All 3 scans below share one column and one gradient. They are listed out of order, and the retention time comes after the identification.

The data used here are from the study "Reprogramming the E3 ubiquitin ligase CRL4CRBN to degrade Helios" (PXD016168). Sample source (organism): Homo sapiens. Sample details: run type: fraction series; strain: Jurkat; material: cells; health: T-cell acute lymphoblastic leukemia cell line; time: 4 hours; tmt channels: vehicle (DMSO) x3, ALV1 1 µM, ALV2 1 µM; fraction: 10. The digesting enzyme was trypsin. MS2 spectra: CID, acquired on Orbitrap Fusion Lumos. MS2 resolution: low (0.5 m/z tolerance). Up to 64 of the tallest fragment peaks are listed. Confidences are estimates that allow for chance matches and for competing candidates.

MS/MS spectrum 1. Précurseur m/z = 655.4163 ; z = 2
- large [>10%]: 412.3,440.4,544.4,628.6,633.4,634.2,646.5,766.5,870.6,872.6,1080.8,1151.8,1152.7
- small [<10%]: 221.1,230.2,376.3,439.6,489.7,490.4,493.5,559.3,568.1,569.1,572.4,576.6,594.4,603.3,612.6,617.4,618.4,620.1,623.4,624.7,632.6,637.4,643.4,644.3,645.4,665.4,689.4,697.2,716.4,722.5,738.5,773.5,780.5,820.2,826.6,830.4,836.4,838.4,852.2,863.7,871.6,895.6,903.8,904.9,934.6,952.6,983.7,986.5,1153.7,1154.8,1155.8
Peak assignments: 376.3 is y1 +K(tmt), 544.4 is y3 +PA, 645.4 is y4 +T, 716.4 is y5 +A, 773.5 is y6 +G, 870.6 is y7 +P, 983.7 is y8 +L, 440.4 is b2 +(tmt)-PL, 594.4 is b4 +PG, 665.4 is b5 +A, 766.5 is b6 +T, 863.7 is b7 +P, 934.6 is b8 +A, 412.3 is a2, 637.4 is a5, 738.5 is a6, 646.5 is parent-H2O++, 871.6 is y7 iso1
Peptide candidates:
1. (tmt)-PLPGATPAK(tmt) (prob. 99%)
RT (min): 53.5

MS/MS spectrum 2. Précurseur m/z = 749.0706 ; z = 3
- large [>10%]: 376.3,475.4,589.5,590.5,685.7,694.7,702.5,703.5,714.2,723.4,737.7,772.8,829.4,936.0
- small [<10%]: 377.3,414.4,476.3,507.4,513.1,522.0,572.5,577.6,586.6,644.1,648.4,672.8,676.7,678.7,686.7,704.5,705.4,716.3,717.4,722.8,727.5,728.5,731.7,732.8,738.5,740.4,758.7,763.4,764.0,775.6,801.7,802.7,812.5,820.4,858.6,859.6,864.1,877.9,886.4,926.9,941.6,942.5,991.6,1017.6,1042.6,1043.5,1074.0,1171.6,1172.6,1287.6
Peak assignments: 376.3 is y1 +K(tmt), 475.4 is y2 +V, 589.5 is y3 +N, 702.5 is y4 +L, 858.6 is y6 +GV, 414.4 is b2 +(tmt)-AL, 812.5 is b6, 941.6 is b7 +E, 1042.6 is b8 +T, 522.0 is b8++, 1171.6 is b9 +E, 694.7 is b11++ +DT, 772.8 is b13++ +GV, 829.4 is b14++ +L, 572.5 is y3-NH3, 685.7 is b11-H2O++, 714.2 is b12-H2O++, 377.3 is y1 iso1, 476.3 is y2 iso1, 590.5 is y3 iso1, 703.5 is y4 iso1, 859.6 is y6 iso1, 942.5 is b7 iso1
Peptide candidates:
1. (tmt)-ALPDDAETEDTGVLNVK(tmt) (prob. 99%)
RT (min): 114.4

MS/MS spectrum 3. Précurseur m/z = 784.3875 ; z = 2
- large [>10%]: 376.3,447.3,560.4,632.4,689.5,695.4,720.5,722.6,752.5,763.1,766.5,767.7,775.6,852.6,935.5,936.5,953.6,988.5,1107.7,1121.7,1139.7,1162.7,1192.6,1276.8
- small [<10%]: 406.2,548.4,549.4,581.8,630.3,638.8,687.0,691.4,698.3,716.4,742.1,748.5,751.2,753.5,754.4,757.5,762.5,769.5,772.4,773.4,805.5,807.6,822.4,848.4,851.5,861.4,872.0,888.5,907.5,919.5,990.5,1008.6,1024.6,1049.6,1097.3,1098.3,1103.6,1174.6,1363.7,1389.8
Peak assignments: 406.2 is y3 +NLC(cam), 720.5 is y6 +SNI, 936.5 is y8 +SE, 632.4 is b4, 848.4 is b6 +SE, 935.5 is b7 +S, 1162.7 is b9 +NI, 1276.8 is b10 +N, 1389.8 is b11 +L, 919.5 is y8-NH3, 1103.6 is y10-NH3, 1174.6 is y11-NH3, 691.4 is a5, 907.5 is a7, 775.6 is parent-H2O++
Peptide candidates:
1. (tmt)-M(ox)AAISESNINLC(cam) (prob. 99%)
RT (min): 87.3